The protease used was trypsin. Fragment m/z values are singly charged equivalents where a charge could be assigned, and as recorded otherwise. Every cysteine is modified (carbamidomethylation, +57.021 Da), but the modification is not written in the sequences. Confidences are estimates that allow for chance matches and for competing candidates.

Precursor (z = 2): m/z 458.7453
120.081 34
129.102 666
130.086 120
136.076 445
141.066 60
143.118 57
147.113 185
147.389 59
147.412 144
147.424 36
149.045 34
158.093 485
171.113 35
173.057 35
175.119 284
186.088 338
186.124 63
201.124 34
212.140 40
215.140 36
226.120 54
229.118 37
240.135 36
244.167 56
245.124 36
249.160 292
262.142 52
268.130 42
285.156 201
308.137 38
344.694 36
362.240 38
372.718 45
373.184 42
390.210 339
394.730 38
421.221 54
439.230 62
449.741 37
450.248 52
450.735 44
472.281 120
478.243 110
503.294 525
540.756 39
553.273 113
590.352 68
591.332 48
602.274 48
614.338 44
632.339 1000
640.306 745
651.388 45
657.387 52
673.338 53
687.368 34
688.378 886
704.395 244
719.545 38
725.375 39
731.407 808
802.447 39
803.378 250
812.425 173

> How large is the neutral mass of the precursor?
915.476 Da, calculated as (m/z − 1.00728) × 2.

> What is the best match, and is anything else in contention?
NAVELGASR (0.99)

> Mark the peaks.
175.119 [y1], 390.210 [y4], 503.294 [y5], 632.339 [y6], 731.407 [y7], 802.447 [y8], 186.088 [b2], 285.156 [b3], 245.124 [y2-NH3], 373.184 [y4-NH3], 268.130 [b3-NH3], 158.093 [a2], 449.741 [prec-H2O^2], 143.118 [internal AV-CO], 171.113 [internal AV], 201.124 [internal VE-CO], 229.118 [internal VE]

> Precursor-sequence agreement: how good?
m/z calculated: 458.7460. Resulting error: -1.5 ppm.

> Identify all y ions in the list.
y1, y4, y5, y6, y7 and y8.

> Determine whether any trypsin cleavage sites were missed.
There are none.